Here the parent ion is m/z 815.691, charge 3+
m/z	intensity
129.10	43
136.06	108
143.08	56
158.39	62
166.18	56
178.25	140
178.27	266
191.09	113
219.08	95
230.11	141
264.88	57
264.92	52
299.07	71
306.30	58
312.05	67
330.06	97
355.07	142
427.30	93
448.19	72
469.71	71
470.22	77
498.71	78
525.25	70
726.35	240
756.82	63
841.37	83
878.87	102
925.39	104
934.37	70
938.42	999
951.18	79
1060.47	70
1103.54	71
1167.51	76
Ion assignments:
- a2, 191.09
- b2, 219.08
- TQ internal, 230.11
- b4, 448.19
- y8++, 469.71
- y8++ isotope, 470.22
- y6, 726.35
- y7, 841.37
- y15++, 878.87
- y8, 938.42
Putative IDs:
#1 SMTQLQGKEDC[Carbamidomethyl]TQPDYEATSR (0.90)
Modified residues: carbamidomethylation on C11
Formula: C98H157N29O40S2
Backbone bonds with an ion: 6 of 20
Protein: Hydroxyproline dehydrogenase (Prodh2, Q8VCZ9)
Residues: 313-333
Species: Mus musculus
Observed mass: 2444.051 Da

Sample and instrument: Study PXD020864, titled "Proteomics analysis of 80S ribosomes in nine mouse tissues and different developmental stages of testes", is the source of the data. This sample is of Mus musculus origin. Sample conditions: material: liver; time: adult; extract: 80S ribosome (monosome) proteins. Digest: trypsin. Run on Orbitrap Fusion Lumos, fragmented with HCD.